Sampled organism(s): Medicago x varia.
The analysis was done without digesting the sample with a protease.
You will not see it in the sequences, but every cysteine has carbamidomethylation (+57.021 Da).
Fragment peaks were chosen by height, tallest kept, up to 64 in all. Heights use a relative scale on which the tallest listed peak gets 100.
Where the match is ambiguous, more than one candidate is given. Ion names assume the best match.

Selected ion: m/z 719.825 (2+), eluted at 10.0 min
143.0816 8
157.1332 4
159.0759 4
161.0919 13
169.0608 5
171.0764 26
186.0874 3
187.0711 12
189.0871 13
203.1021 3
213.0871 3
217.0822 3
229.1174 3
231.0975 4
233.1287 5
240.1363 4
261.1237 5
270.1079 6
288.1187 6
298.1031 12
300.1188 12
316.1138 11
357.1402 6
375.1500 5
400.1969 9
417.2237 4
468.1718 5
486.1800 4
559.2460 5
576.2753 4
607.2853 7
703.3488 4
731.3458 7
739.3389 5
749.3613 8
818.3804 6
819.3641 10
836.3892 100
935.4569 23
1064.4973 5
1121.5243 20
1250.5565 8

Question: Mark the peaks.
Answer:
576.28 y5
739.34 y6
836.39 y7
935.46 y8
1064.50 y9
1121.52 y10
1250.56 y11
189.09 b2
375.15 b4
217.08 y2-NH3
559.25 y5-NH3
818.38 y7-H2O
819.36 y7-NH3
171.08 b2-H2O
300.12 b3-H2O
357.14 b4-H2O
486.18 b5-H2O
161.09 a2
159.08 int EG-CO
169.06 int EG-H2O
186.09 int GQ
187.07 int EG
203.10 int TE-CO
213.09 int TE-H2O
229.12 int EV
231.10 int TE
233.13 int PY-CO
261.12 int PY
270.11 int TEG-H2O
288.12 int TEG
298.10 int EGE-H2O
316.11 int EGE
417.22 int PYR
731.35 int PYREGQ

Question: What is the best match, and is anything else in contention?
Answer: STEGEVPYREGQS
Confidence: very strong